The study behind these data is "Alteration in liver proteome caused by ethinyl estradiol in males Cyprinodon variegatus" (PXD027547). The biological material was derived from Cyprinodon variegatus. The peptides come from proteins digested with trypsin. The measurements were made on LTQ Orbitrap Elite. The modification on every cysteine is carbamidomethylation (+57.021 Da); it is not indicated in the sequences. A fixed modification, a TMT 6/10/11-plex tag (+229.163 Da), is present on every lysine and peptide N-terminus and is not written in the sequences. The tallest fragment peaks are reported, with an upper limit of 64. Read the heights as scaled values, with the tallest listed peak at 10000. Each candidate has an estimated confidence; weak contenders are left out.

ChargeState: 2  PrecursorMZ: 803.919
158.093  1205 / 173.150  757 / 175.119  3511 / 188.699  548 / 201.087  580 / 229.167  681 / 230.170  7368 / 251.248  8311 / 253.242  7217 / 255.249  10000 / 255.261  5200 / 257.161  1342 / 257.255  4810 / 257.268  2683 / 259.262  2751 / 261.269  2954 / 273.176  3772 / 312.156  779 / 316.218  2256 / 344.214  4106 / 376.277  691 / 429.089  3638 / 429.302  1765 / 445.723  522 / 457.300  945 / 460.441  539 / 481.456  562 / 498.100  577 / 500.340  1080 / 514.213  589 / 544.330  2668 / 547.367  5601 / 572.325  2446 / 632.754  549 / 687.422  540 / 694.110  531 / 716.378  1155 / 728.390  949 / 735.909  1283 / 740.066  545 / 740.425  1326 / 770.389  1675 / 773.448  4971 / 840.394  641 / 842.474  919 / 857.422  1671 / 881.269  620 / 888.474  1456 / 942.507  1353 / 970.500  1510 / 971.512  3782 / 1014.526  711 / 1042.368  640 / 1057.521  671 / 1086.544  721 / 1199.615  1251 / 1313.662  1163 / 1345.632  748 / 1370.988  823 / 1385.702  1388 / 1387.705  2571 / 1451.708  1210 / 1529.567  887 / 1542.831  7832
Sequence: NLDM(+15.99)DSIVAEVR, probability 99%
Modified residues: oxidation on M4
Formula: C64[13C]4H116N17[15N]O24S
Explained intensity: 31%
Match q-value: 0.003
Protein match: Keratin 8 (A0A3Q2DAH1)
Residues: 278-289
Measured neutral mass: 1605.823 Da
Residues the ladder does not order: S6-V11
Annotation: 158.093 -> y(1)-NH3 | 175.119 -> y(1) | 230.170 -> whole tag | 257.161 -> y(2)-NH3 | 316.218 -> a(1) | 344.214 -> b(1) | 429.302 -> a(2) | 457.300 -> b(2) | 544.330 -> a(3) | 572.325 -> b(3) | 770.389 -> b(5)-CH4SO | 773.448 -> y(7) | 857.422 -> b(6)-CH4SO | 888.474 -> y(8) | 970.500 -> b(7)-CH4SO | 971.512 -> y(9)-CH4SO | 1086.544 -> y(10)-CH4SO